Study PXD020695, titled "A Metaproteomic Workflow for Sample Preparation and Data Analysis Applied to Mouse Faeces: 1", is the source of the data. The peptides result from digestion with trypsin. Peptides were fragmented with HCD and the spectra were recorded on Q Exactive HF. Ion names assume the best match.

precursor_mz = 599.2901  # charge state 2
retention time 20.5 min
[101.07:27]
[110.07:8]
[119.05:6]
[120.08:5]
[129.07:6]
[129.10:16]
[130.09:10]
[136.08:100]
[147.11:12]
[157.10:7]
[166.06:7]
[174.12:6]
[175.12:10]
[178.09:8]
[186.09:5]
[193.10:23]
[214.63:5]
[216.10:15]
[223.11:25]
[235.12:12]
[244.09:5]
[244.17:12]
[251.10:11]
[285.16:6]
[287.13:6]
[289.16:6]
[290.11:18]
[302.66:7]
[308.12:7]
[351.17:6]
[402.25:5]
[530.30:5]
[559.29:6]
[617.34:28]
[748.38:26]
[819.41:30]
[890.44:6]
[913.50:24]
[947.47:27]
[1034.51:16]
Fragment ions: 175.12 y1, 289.16 y2, 402.25 y3, 530.30 y4, 617.34 y5, 748.38 y6, 819.41 y7, 890.44 y8, 947.47 y9, 1034.51 y10, 251.10 b2, 308.12 b3, 290.11 b3-18, 223.11 a2, 129.07 int. GA, 216.10 int. SQ, 287.13 int. SGAA, 101.07 imm(Q), 136.08 imm(Y)
Interpretation: YSGAAMSQINR, probability 0.99
Mods: none
Matched intensity: 66%
Cleavages seen: 10 of 10
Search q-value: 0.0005